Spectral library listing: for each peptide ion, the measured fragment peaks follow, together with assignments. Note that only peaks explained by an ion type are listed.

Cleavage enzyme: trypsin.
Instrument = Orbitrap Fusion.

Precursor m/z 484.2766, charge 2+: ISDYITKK
1) 129.102 1786 (y1-H2O)
2) 130.086 645 (y1-NH3)
3) 136.075 524 (imm. Y)
4) 147.113 1282 (y1)
5) 173.128 3025 (a2)
6) 183.113 786 (b2-H2O)
7) 201.123 9961 (b2)
8) 203.066 234 (int. SD)
9) 230.150 1527 (int. TK)
10) 251.103 244 (int. DY-CO)
11) 275.208 897 (y2)
12) 279.097 273 (int. DY)
13) 298.140 645 (b3-H2O)
14) 316.150 960 (b3)
15) 326.704 284 (y5(2+))
16) 366.130 750 (int. SDY)
17) 376.256 1996 (y3)
18) 384.218 514 (y6(2+))
19) 392.182 253 (int. DYI)
20) 427.735 2637 (y7(2+))
21) 451.217 501 (a4)
22) 475.270 540 (prec-H2O(2+))
23) 475.771 551 (prec-H2O(2+) 13C)
24) 479.214 834 (b4)
25) 489.340 1161 (y4)
26) 493.230 416 (int. DYIT)
27) 652.404 2220 (y5)
28) 749.414 237 (y6-H2O)
29) 767.430 5234 (y6)
30) 836.450 602 (y7-H2O)
31) 854.460 10000 (y7)
P(correct): 0.99

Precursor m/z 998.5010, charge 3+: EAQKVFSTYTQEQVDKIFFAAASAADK
1) 183.075 829 (b2-H2O)
2) 200.101 828 (int. AQ)
3) 257.161 777 (int. QK)
4) 258.108 1000 (int. QE)
5) 262.138 1767 (y2)
6) 311.135 2329 (b3-H2O)
7) 329.145 2225 (b3)
8) 457.239 1827 (b4)
9) 491.244 1982 (y5)
10) 538.298 3042 (b5-H2O)
11) 556.308 3996 (b5)
12) 562.281 1380 (y6)
13) 620.342 968 (y12(2+))
14) 633.318 1674 (y7)
15) 685.367 1209 (b6-H2O)
16) 703.371 2017 (b6)
17) 704.359 2375 (y8)
18) 727.381 1106 (y14(2+))
19) 851.424 2575 (y9)
20) 889.120 994 (y24(3+))
21) 970.489 2450 (y18(2+))
22) 980.482 999 (y10-H2O)
23) 992.495 6378 (prec-H2O(3+))
24) 1102.550 2197 (y20(2+))
25) 1111.576 3245 (y11)
26) 1146.058 3607 (y21(2+))
27) 1219.593 10000 (y22(2+))
28) 1269.128 4502 (y23(2+))
29) 1269.628 8704 (y23(2+) 13C)
P(correct): 0.99

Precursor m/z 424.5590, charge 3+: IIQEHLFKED
1) 120.081 2414 (imm. F)
2) 134.044 1440 (y1)
3) 199.180 10000 (a2)
4) 245.076 6363 (y2-H2O)
5) 391.181 3851 (y3)
6) 394.700 2454 (y6(2+))
7) 508.250 2535 (int. IQEH)
8) 514.244 7249 (y8-H2O(2+))
9) 514.737 9098 (y8-NH3(2+))
10) 518.293 1391 (int. LFKE)
11) 523.250 2300 (y8(2+))
12) 538.249 4219 (y4)
13) 579.791 6785 (y9(2+))
14) 621.331 2366 (b5)
15) 651.332 2805 (y5)
16) 788.388 3269 (y6)
17) 899.415 1240 (y7-H2O)
18) 917.432 2004 (y7)
P(correct): 0.99

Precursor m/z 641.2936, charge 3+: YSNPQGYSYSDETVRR
1) 175.117 353 (y1)
2) 203.100 153 (int. ET-CO)
3) 223.106 858 (a2)
4) 226.117 356 (int. PQ)
5) 231.095 184 (int. ET)
6) 233.090 262 (b2-H2O)
7) 251.101 535 (b2)
8) 283.138 115 (int. PQG)
9) 330.691 367 (y5(2+))
10) 347.133 341 (b3-H2O)
11) 365.144 213 (b3)
12) 431.720 111 (y7(2+))
13) 513.252 212 (y8(2+))
14) 519.913 2118 (y13(3+))
15) 556.769 654 (y9(2+))
16) 557.928 221 (y14(3+))
17) 638.301 492 (y10(2+))
18) 660.376 457 (y5)
19) 666.811 2905 (y11(2+))
20) 721.840 151 (y12-H2O(2+))
21) 722.328 880 (y12-NH3(2+))
22) 730.840 1115 (y12(2+))
23) 758.372 123 (y6-NH3)
24) 770.363 539 (y13-H2O(2+))
25) 770.858 695 (y13-NH3(2+))
26) 779.367 10000 (y13(2+))
27) 827.388 168 (y14-H2O(2+))
28) 827.878 413 (y14-NH3(2+))
29) 836.388 2300 (y14(2+))
30) 845.413 159 (y7-NH3)
31) 870.899 276 (y15-H2O(2+))
32) 871.395 457 (y15-NH3(2+))
33) 879.904 2169 (y15(2+))
34) 1095.508 107 (y9-NH3)
P(correct): 0.99